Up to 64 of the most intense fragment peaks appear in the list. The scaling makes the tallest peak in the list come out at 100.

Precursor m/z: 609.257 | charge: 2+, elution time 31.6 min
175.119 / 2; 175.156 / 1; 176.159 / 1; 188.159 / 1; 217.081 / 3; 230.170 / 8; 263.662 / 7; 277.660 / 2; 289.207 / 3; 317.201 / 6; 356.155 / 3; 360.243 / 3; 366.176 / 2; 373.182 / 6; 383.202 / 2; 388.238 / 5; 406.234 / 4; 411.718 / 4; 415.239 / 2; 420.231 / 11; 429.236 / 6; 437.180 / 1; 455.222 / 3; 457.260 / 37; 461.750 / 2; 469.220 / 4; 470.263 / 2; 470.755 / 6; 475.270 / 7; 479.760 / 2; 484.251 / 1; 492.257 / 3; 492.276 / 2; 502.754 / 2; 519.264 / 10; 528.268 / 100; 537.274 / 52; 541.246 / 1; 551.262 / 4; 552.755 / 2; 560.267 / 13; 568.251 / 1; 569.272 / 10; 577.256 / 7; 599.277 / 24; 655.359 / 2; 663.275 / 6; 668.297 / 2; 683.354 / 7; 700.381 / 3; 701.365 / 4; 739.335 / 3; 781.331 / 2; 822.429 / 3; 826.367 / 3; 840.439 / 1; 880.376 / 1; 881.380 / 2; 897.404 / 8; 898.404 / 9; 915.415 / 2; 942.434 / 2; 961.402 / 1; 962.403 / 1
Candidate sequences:
1) [TMT6plex]-SAS[Phospho]PERM[Oxidation]D (prob. 0.99)
Modifications: a TMT 6/10/11-plex tag on the N-terminus, phosphorylation on S3 and oxidation on M7
Chemical formula: C42[13C]4H78N12[15N]O21PS
Calculated mass: 1216.4998 Da
Bond coverage: 5 of 7
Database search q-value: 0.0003
From protein: Serine/arginine-rich splicing factor 7 (SRSF7, Q16629)
Assignments: 457.26 b3-H3PO4; 599.28 y5-CH4SO; 560.27 p-H3PO4 2+; 420.23 b6-H3PO4 2+; 230.17 intact tag; 683.35 b5-H3PO4; 577.26 p-CH4SO 2+; 663.28 y5; 317.20 b1; 373.18 y3-CH4SO; 388.24 b2; 469.22 b6 2+; 217.08 y2-CH4SO; 289.21 a1; 360.24 a2; 383.20 int(PER); 781.33 b5; 437.18 y3

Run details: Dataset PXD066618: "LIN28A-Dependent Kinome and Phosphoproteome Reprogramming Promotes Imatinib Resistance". The material is from Homo sapiens. The peptides result from digestion with trypsin. Fragmentation was carried out by HCD, with Q Exactive Plus as the instrument.